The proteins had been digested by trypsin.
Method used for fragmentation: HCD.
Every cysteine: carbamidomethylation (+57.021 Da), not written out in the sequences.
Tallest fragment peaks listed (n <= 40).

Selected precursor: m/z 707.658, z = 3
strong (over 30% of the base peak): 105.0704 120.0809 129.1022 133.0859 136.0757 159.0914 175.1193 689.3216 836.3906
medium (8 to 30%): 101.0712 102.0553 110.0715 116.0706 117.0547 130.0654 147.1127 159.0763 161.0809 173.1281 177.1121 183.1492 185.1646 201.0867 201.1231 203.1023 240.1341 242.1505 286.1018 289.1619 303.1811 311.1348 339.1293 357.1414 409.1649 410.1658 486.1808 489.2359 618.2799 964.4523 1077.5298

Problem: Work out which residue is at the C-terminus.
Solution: Arginine [R].

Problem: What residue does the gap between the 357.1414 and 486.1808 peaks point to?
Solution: Gap of 129.0394 observed, consistent with residue mass 129.0426 for glutamate (E).

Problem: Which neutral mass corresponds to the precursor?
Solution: Evaluating 3 × (m/z − 1.00728) gives 2119.952 Da.

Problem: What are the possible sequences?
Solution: {"(pyro)-QSSAESDAWVLQFAEAENR": "99%"}

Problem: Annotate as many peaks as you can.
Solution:
120.0809  Imm-F
159.0914  Imm-W
836.3906  y7
175.1193  y1
689.3216  y6
289.1619  y2
489.2359  y4
357.1414  b4
242.1505  int. LQ
618.2799  y5
964.4523  y8
1077.5298  y9
201.0867  int. AE
339.1293  b4-H2O
486.1808  b5
159.0763  int. SA
102.0553  Imm-E
286.1018  b3
101.0712  Imm-Q

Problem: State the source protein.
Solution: Putative nucleotidyltransferase MAB21L1 (MAB21L1, Q13394), residues 222 to 240.